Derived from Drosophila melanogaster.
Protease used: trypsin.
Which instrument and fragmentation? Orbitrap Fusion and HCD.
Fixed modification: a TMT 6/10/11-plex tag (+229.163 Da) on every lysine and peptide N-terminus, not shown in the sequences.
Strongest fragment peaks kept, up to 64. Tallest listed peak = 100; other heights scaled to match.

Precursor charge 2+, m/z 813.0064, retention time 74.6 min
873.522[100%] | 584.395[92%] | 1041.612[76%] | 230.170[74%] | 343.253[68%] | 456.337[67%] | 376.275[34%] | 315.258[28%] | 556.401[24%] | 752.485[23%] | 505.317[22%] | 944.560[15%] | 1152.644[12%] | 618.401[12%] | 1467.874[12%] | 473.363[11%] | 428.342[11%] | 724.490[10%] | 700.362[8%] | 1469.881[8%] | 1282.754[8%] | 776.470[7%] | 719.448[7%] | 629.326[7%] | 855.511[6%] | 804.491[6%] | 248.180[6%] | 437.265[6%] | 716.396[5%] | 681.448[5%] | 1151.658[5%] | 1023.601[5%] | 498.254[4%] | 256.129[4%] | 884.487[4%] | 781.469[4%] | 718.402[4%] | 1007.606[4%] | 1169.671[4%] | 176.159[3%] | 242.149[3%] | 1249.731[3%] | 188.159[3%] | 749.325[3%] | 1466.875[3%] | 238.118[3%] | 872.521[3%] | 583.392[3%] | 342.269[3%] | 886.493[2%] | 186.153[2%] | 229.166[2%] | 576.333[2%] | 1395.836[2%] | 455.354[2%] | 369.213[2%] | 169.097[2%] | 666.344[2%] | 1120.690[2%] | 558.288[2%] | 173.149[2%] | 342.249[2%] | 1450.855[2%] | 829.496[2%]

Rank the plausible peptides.
LLQPAPGTIEK
Estimated confidence: secure, 99%
Alternatives: -

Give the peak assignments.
{"internal PA": 169.097, "cleaved tag": 230.170, "internal PGT-H2O": 238.118, "internal LQ": 242.149, "internal PGT": 256.129, "a1": 315.258, "b1": 343.253, "internal PGTI": 369.213, "y1": 376.275, "a2": 428.342, "y6^2": 437.265, "b2": 456.337, "internal PGTIE": 498.254, "y2": 505.317, "a3": 556.401, "y9-H2O^2": 576.333, "b3": 584.395, "y3": 618.401, "b4": 681.448, "y4": 719.448, "a5": 724.490, "b5": 752.485, "y5": 776.470, "precursor-NH3^2": 804.491, "y6-H2O": 855.511, "y6": 873.522, "y7": 944.560, "b8": 1007.606, "y8-H2O": 1023.601, "y8": 1041.612, "b9": 1120.690, "y9-H2O": 1151.658, "y9-NH3": 1152.644, "y9": 1169.671, "b10": 1249.731, "y10": 1282.754}

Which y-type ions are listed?
y1, y2, y3, y4, y5, y6, y7, y8, y9 and y10.

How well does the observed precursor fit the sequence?
The m/z calculates to 813.0055, so the error is +1.1 ppm.